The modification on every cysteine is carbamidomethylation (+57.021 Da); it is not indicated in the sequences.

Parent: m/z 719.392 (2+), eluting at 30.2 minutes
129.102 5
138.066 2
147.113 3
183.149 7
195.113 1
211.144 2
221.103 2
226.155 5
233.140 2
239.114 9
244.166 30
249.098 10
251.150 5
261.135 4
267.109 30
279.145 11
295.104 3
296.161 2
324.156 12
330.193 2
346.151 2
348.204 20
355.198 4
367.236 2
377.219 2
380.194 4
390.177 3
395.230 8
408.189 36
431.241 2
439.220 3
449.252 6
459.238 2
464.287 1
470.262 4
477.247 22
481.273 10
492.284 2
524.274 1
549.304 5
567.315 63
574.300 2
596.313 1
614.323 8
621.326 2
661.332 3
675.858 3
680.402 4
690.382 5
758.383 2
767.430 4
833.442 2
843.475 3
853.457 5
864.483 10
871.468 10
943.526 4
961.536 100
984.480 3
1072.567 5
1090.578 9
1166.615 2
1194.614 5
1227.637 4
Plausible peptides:
1. PIHEPPSLPPEPK, probability 0.99
PTMs: none; Monoisotopic mass: 1436.7664 Da; Matched intensity: 82%; Backbone bonds with an ion: 10 of 12; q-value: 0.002; Protein: Bromodomain-containing protein 4 (BRD4, O60885); Location: 302-314; Measured neutral mass: 1436.769 Da; Termini: one end was not made by the enzyme; Order not shown by the fragments: P1-I2, P10-E11
Marked peaks:
m/z 129.10: y1-H2O
m/z 147.11: y1
m/z 183.15: a2
m/z 195.11: int(PP)
m/z 211.14: b2
m/z 226.16: y2-H2O
m/z 239.11: int(HE-CO)
m/z 244.17: y2
m/z 249.10: int(HE-H2O)
m/z 251.15: int(IH)
m/z 267.11: int(HE)
m/z 324.16: int(EPP)
m/z 330.19: b3-H2O
m/z 348.20: b3
m/z 355.20: y3-H2O
m/z 380.19: int(IHE)
m/z 395.23: int(PPSL)
m/z 449.25: a4
m/z 459.24: b4-H2O
m/z 470.26: y4
m/z 477.25: b4
m/z 481.27: y9²⁺
m/z 492.28: int(PPSLP)
m/z 549.30: y5-H2O
m/z 567.32: y5
m/z 574.30: b5
m/z 614.32: y11²⁺
m/z 621.33: int(PSLPPE)
m/z 680.40: y6
m/z 758.38: b7
m/z 767.43: y7
m/z 843.48: a8
m/z 853.46: b8-H2O
m/z 864.48: y8
m/z 871.47: b8
m/z 943.53: y9-H2O
m/z 961.54: y9
m/z 1072.57: y10-H2O
m/z 1090.58: y10
m/z 1166.62: a11
m/z 1194.61: b11
m/z 1227.64: y11

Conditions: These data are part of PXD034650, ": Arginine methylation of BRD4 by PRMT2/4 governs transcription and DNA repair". This one is from Homo sapiens. Sample details: strain: HEK293T; material: Myc-BRD4 immunoprecipitate gel band; genotype: overexpression of Myc-BRD4. Digestion: trypsin. Fragmentation was carried out by HCD, with Orbitrap Fusion Lumos as the instrument.